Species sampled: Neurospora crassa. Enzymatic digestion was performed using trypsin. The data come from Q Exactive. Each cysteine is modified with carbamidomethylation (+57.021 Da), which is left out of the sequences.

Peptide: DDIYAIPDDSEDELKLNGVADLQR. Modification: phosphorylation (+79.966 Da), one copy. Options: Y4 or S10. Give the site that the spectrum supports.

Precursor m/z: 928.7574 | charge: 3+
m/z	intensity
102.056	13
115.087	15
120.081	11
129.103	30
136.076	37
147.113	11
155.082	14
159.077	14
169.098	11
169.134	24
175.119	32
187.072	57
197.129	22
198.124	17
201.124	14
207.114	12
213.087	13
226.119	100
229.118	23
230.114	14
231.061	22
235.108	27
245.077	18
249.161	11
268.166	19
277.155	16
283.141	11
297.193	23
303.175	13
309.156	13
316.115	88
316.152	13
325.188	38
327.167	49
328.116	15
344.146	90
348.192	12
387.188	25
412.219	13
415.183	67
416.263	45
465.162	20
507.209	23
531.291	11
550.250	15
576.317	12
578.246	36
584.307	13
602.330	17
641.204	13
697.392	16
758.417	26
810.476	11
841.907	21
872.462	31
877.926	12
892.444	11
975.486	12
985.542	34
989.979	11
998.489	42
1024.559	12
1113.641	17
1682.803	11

DDIYAIPDDS(+79.97)EDELKLNGVADLQR, modified at S10. Placement on S10 fits b4 at 507.209 and b5 at 578.246; placement on Y4 does not.

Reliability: 99%
Identified fragments:
m/z 344.146: b3
m/z 416.263: y3
m/z 998.489: y18-H3PO4++
m/z 136.076: imm. Y
m/z 578.246: b5
m/z 985.542: y9
m/z 175.119: y1
m/z 872.462: y8
m/z 758.417: y7
m/z 507.209: b4
m/z 231.061: b2
m/z 602.330: y5
m/z 1113.641: y10
m/z 328.116: int(PDD)
m/z 550.250: a5
m/z 316.152: a3
m/z 102.056: imm. E
m/z 303.175: y2
m/z 348.192: int(IYA)
m/z 531.291: y4
m/z 892.444: y16-H3PO4++